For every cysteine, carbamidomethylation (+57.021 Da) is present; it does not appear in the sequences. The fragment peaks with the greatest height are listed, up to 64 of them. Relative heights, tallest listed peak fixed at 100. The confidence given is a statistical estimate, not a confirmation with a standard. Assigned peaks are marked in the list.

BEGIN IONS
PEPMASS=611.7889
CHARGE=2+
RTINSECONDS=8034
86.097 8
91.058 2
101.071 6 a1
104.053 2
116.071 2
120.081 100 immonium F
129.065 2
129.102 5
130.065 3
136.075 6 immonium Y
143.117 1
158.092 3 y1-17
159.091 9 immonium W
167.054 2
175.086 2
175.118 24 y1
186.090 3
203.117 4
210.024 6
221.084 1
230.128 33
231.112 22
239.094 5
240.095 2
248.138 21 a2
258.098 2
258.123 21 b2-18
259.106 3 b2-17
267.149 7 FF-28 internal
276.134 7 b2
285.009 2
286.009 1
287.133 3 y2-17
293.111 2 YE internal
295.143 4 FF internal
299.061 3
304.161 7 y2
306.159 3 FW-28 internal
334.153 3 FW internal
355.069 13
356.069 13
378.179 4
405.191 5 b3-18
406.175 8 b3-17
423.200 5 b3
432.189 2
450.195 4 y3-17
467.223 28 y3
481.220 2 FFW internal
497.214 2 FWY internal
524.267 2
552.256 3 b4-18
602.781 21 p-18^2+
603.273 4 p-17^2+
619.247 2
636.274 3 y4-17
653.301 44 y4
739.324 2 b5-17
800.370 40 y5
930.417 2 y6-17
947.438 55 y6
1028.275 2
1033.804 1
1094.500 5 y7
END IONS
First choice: QFFFWYER
Match confidence: firm
Monoisotopic mass: 1221.5607 Da
Error: +2.1 ppm
Bonds covered: 7 of 7
Neutral mass: 1221.563 Da

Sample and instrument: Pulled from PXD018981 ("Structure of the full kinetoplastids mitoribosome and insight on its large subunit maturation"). The study's record names Leishmania tarentolae and Trypanosoma cruzi cruzi. Proteolysis was carried out with trypsin. What were the spectra measured on? Q Exactive.